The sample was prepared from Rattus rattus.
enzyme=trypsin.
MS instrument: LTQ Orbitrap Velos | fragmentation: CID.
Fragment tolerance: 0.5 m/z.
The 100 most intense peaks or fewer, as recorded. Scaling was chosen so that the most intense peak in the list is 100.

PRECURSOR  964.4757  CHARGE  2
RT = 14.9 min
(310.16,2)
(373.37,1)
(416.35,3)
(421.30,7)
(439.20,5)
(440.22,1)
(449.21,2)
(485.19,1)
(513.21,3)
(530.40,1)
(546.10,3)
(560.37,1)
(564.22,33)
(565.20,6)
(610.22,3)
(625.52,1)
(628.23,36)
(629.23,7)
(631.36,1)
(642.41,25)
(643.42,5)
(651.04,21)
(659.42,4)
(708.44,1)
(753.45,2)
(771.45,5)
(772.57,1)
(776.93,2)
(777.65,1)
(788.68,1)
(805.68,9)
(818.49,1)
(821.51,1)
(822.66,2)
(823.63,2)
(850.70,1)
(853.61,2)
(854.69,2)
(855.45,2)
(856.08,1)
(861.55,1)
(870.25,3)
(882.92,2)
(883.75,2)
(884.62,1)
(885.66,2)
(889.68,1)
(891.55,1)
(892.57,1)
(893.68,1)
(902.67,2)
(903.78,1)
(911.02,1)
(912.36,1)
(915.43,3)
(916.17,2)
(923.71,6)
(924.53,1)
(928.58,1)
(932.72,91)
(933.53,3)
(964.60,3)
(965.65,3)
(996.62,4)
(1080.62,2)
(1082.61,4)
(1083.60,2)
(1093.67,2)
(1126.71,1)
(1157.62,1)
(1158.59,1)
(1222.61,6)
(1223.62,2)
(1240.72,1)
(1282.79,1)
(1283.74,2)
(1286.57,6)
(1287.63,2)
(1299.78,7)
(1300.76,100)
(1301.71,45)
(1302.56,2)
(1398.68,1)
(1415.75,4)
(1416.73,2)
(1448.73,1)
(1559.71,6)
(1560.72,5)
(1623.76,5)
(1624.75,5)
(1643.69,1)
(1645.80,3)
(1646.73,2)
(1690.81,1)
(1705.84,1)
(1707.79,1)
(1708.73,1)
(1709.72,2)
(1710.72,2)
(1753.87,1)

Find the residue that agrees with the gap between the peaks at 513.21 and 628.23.
Observed difference: 115.02. Matching residue: aspartate (D). Residue mass: 115.03.

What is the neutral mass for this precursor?
The neutral mass is 1926.937 Da, from (m/z − 1.00728) × 2.

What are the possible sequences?
[+42.0106]-M[+15.9949]EGHDPK[+304.2054]EPEQLR
Match probability: 99%
Runners-up: -

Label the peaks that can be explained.
416.35  y3
513.21  b4
610.22  b5-H2O
628.23  b5
629.23  b5 iso1
642.41  y5
643.42  y5 iso1
651.04  y8^2+
771.45  y6
772.57  y6 iso1
805.68  y11^2+
1286.57  b8
1287.63  b8 iso1
1300.76  y8
1301.71  y8 iso1
1415.75  y9
1416.73  y9 iso1
1623.76  b11-NH3
1624.75  b11-NH3 iso1

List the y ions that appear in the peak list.
y3, y5, y6, y8, y9 and y11.

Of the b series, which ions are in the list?
b4, b5 and b8.

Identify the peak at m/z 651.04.
It is y8^2+ at m/z 651.04: the last 8 residues (PKEPEQLR), charge 2+.

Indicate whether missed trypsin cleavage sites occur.
The number of missed sites is 1: after K7.